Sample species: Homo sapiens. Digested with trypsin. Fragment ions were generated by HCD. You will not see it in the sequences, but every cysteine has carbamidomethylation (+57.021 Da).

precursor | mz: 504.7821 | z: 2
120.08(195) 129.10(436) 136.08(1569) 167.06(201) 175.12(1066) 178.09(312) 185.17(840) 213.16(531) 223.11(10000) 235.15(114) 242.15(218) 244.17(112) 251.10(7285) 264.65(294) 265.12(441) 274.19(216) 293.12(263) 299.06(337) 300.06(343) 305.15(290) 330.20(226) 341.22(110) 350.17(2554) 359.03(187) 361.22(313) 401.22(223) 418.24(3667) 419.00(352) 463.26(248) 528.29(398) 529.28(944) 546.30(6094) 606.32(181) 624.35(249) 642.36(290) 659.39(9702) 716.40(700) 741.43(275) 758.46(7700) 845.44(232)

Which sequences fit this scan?
  SYVLQGSVR (near certain, 99%)

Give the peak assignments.
* 136.08 = imm. Y
* 175.12 = y1
* 185.17 = VL-CO internal
* 213.16 = VL internal
* 223.11 = a2
* 242.15 = LQ internal
* 251.10 = b2
* 264.65 = y5-H2O^2
* 274.19 = y2
* 330.20 = y6^2
* 341.22 = VLQ internal
* 350.17 = b3
* 361.22 = y3
* 401.22 = y4-NH3
* 418.24 = y4
* 463.26 = b4
* 528.29 = y5-H2O
* 529.28 = y5-NH3
* 546.30 = y5
* 642.36 = y6-NH3
* 659.39 = y6
* 741.43 = y7-NH3
* 758.46 = y7

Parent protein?
RAS guanyl-releasing protein 4 (RASGRP4, Q8TDF6), residues 227 to 235.

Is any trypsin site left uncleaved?
Missed sites: 0.

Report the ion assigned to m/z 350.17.
Identity of m/z 350.17: b3 - the first 3 residues (SYV), charge 1+.

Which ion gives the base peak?
What appears at m/z 223.11 is a2, namely the first 2 residues (SY), charge 1+, minus CO.